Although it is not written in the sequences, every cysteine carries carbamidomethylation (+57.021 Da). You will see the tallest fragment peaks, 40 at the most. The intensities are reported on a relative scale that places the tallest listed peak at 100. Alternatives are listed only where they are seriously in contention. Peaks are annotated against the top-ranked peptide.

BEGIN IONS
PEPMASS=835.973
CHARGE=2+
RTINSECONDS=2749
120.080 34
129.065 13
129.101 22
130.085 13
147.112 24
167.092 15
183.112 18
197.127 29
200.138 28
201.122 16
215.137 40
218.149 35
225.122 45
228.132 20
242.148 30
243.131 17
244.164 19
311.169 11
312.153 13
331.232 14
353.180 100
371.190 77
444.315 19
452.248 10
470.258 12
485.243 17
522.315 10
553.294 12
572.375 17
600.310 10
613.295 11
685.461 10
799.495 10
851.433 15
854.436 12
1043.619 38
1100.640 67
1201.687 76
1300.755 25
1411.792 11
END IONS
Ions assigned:
| m/z | ion |
|---|---|
| 147.112 | y1 +K |
| 218.149 | y2 +A |
| 331.232 | y3 +I |
| 444.315 | y4 +L |
| 572.375 | y5 +Q |
| 685.461 | y6 +L |
| 799.495 | y7 +N |
| 1043.619 | y9 +PF |
| 522.315 | y9²⁺ |
| 1100.640 | y10 +G |
| 1201.687 | y11 +T |
| 1300.755 | y12 +V |
| 243.131 | b2 +EL |
| 371.190 | b3 +Q |
| 470.258 | b4 +V |
| 129.101 | y1-H2O |
| 130.085 | y1-NH3 |
| 200.138 | y2-H2O |
| 201.122 | y2-NH3 |
| 1411.792 | y13-NH3 |
| 225.122 | b2-H2O |
| 353.180 | b3-H2O |
| 452.248 | b4-H2O |
| 553.294 | b5-H2O |
| 854.436 | b8-H2O |
| 215.137 | a2 |
| 228.132 | QV internal |
| 242.148 | LQ internal |
| 600.310 | PFNLQ internal |
| 120.080 | imm F |
Possible sequences:
#1 ELQVTGPFNLQLIAK | 0.99
Modified residues: none
Elemental formula: C77H127N19O22
Theoretical neutral mass: 1669.9403 Da
Explained intensity: 84%
Backbone bonds with an ion: 12 of 14
Protein's organism: Homo sapiens

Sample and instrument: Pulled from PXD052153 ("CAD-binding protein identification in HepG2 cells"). In terms of species, the sample is from Homo sapiens. Recorded for this sample: strain: HepG2; material: cell lysate; genotype: stable expression of FLAG-tagged CAD; treatment: pull-down with bait FLAG-CAD; extract: anti-FLAG M2 affinity purification, on-bead tryptic digest. Proteolysis was carried out with trypsin. MS instrument: Q Exactive | fragmentation: HCD.